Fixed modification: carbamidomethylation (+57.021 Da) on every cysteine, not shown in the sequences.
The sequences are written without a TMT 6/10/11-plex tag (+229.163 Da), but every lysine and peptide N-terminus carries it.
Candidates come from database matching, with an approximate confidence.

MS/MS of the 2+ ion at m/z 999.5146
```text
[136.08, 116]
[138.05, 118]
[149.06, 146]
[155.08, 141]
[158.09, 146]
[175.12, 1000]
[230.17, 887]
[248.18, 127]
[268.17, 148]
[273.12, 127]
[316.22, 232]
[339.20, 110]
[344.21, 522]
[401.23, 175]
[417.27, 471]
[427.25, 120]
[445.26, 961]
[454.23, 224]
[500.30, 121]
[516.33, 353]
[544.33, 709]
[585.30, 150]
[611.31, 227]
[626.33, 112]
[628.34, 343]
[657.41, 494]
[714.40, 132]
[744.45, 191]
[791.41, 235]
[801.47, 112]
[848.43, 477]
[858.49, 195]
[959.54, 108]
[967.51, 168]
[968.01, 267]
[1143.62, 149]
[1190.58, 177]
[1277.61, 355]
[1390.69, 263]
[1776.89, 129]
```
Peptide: NTVLSGGTTM(ox)YPGIADR
Confidence: about even
Other possibilities: NTVLSGGTTM(ox)YPGLADR - about even
The sequence fits with Ile and with Leu.
Matched peaks, assuming the first:
```text
[136.08, 116] imm Y
[138.05, 118] n/a
[149.06, 146] n/a
[155.08, 141] int. PG
[158.09, 146] y1-NH3
[175.12, 1000] y1
[230.17, 887] intact tag
[248.18, 127] n/a
[268.17, 148] int. PGI
[273.12, 127] y2-NH3
[316.22, 232] a1
[339.20, 110] int. PGIA
[344.21, 522] b1
[401.23, 175] n/a
[417.27, 471] a2
[427.25, 120] b2-H2O
[445.26, 961] b2
[454.23, 224] int. PGIAD
[500.30, 121] n/a
[516.33, 353] a3
[544.33, 709] b3
[585.30, 150] n/a
[611.31, 227] y6-NH3
[626.33, 112] n/a
[628.34, 343] y6
[657.41, 494] b4
[714.40, 132] n/a
[744.45, 191] b5
[791.41, 235] y7
[801.47, 112] b6
[848.43, 477] n/a
[858.49, 195] b7
[959.54, 108] b8
[967.51, 168] prec-CH4SO++
[968.01, 267] prec-CH4SO++ M+1
[1143.62, 149] b10-CH4SO
[1190.58, 177] y12-CH4SO
[1277.61, 355] y13-CH4SO
[1390.69, 263] y14-CH4SO
[1776.89, 129] n/a
```

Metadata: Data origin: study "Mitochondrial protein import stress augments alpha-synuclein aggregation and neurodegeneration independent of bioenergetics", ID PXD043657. The sample derives from Mus musculus. Recorded for this sample: material: spinal cord, Triton X-100 insoluble fraction; extract: 0.5% Triton X-100 insoluble fraction. Protease for the digest: trypsin. Instrument for these spectra: Orbitrap Fusion Lumos.